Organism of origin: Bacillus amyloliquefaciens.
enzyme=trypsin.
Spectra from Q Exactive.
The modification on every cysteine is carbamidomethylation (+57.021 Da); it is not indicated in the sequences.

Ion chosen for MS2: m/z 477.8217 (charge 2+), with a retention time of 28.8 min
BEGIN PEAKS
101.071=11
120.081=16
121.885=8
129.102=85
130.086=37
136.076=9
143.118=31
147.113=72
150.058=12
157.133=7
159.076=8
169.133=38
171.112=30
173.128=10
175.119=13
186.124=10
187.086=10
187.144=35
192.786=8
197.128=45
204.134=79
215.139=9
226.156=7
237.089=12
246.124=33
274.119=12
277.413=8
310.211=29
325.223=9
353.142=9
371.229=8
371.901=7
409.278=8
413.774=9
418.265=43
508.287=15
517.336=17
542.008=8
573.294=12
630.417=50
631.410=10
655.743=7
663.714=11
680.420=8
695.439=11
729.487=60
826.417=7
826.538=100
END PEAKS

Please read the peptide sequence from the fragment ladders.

Precursor m/z 477.8217, charge 2+, neutral mass 953.629 Da.

y series, read from the C-terminus, starting from water plus a proton (19.018):
y1 147.113: +128.095 = K
y 418.265: +271.152 = residues not identified by this step
y 517.336: +99.071 = V
y 630.417: +113.081 = L/I
y 729.487: +99.070 = V
y 826.538: +97.051 = P
Delta mass, final y ion to intact peptide (MH+): 128.10 = K

Start at 1.007 (a proton) and follow the b series from the N-terminus:
b2 226.156: +225.149 = perhaps K + P (order unknown)
b3 325.223: +99.067 = V
b 695.439: +370.216 = residues not identified by this step
Last b -> MH+ - H2O (whole peptide): 241.19 = perhaps K + L/I (order unknown)

Given the precursor mass, the b ion at 695.439 and the y ion at 418.265 break bonds that are 158.06 apart: perhaps A + S, or G + T (order unknown)
Given the precursor mass, the b ion at 695.439 and the y ion at 147.113 break bonds that are 113.09 apart: L/I

The steps fix KPVLV<158.06>LK, where a mass stands for residues that they leave open. Leu and Ile weigh the same, so both are written L.

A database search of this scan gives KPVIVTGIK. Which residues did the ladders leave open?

Gap 158.06 -> TG (158.069)
Peptide mass: 953.627 Da (calculated).

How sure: 99%
Peak labels: y1-H2O = 129.102 | y1-NH3 = 130.086 | y1 = 147.113 | b2 = 226.156 | int. PVI = 310.211 | b3 = 325.223 | int. IVTG = 371.229 | int. PVIV = 409.278 | y8++ = 413.774 | y4 = 418.265 | y5 = 517.336 | y6 = 630.417 | b7 = 695.439 | y7 = 729.487 | y8 = 826.538